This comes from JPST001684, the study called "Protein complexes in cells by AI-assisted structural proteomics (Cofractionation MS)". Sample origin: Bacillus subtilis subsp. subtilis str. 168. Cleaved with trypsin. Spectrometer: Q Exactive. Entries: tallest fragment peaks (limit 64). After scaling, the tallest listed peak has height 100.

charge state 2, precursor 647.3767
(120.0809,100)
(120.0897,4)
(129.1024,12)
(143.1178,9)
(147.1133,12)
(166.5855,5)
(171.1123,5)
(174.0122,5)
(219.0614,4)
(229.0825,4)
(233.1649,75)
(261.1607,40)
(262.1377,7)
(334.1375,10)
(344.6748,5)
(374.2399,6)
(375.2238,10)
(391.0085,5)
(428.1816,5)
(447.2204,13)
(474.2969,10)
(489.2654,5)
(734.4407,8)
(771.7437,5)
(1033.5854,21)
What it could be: {"LFADLFIVLDK": "99%"}
Modified residues: none
Elemental formula: C64H100N12O16
Calculated mass: 1292.7380 Da
Cleavages seen: 7 of 10
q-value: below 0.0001
From protein: DNA methyltransferase A (dnmA, O31504)
Position in protein: 211-221
Organism: Bacillus subtilis
Neutral mass: 1292.739 Da
Order taken from the database: L1-F2, A3-D4, F6-I7
Annotation:
immonium F 120.08
y1-18 129.10
y1 147.11
a2 233.16
b2 261.16
y2 262.14
int(FAD) 334.14
int(LFI) 374.24
y3 375.22
b4 447.22
y4 474.30
y6 734.44
y9 1033.59